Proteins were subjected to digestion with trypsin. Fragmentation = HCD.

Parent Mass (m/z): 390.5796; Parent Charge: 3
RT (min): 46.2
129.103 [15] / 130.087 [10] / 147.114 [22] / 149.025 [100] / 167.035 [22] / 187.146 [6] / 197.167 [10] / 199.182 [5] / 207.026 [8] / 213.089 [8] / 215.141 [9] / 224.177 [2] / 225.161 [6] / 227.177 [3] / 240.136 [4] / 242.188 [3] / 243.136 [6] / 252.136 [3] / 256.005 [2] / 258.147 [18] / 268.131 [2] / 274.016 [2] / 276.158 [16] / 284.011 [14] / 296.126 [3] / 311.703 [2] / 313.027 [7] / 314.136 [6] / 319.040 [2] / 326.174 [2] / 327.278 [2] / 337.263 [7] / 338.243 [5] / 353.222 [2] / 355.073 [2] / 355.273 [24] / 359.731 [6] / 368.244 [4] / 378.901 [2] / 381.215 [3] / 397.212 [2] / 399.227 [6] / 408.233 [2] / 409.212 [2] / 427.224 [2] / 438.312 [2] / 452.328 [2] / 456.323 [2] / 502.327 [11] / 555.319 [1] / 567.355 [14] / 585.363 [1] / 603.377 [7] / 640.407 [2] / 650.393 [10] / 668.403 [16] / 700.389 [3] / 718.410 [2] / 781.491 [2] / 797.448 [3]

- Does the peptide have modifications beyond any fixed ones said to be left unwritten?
  No, there is none to report.

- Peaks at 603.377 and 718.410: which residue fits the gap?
  The interval measures 115.033 and matches aspartate (D), residue mass 115.027.

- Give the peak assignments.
  y1 +K = 147.11, y2 +E = 276.16, y4 +IL = 502.33, y5 +T = 603.38, y6 +D = 718.41, y7++ +P = 408.23, b2 +KL = 242.19, b3 +L = 355.27, b4 +P = 452.33, b5 +D = 567.36, b6 +T = 668.40, b7 +I = 781.49, y1-H2O = 129.10, y1-NH3 = 130.09, y2-H2O = 258.15, y5-H2O = 585.36, y6-H2O = 700.39, y7-H2O = 797.45, y7-H2O++ = 399.23, b2-H2O = 224.18, b2-NH3 = 225.16, b3-H2O = 337.26, b3-NH3 = 338.24, b6-H2O = 650.39, a3 = 327.28, a6 = 640.41, int. TI-CO = 187.15, int. LL-CO = 199.18, int. PD = 213.09, int. TI = 215.14, int. LL = 227.18, int. LE = 243.14, int. PDT-H2O = 296.13, int. PDT = 314.14, int. LPD = 326.17, int. LPDT = 427.22

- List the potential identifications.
  KLLPDTILEK - secure

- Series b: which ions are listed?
  b2, b3, b4, b5, b6 and b7.